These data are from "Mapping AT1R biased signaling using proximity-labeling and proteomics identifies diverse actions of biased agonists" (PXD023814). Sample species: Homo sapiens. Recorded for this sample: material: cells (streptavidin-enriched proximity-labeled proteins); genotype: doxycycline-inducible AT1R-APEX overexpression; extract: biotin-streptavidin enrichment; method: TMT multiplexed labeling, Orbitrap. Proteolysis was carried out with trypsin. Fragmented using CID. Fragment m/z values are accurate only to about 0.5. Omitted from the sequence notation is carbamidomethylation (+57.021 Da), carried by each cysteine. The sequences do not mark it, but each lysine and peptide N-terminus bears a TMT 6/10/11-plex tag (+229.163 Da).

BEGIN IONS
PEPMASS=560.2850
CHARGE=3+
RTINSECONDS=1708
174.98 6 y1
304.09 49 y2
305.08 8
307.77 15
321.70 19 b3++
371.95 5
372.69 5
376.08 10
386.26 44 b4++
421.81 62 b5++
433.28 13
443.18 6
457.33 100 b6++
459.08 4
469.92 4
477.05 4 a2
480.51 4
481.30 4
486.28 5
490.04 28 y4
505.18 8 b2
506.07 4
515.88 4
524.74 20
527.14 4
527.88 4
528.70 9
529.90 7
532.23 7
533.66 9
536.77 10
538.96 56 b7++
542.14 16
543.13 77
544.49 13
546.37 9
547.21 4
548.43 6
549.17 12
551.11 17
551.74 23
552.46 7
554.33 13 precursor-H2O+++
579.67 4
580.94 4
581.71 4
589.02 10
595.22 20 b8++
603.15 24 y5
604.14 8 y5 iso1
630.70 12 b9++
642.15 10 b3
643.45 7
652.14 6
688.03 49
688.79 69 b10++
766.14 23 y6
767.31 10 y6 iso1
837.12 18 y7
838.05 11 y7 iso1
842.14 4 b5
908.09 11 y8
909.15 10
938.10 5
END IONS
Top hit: QFHEAAYLADER (99%)
Intensity explained: 58%; Taxon: Homo sapiens; Measured neutral mass: 1677.833 Da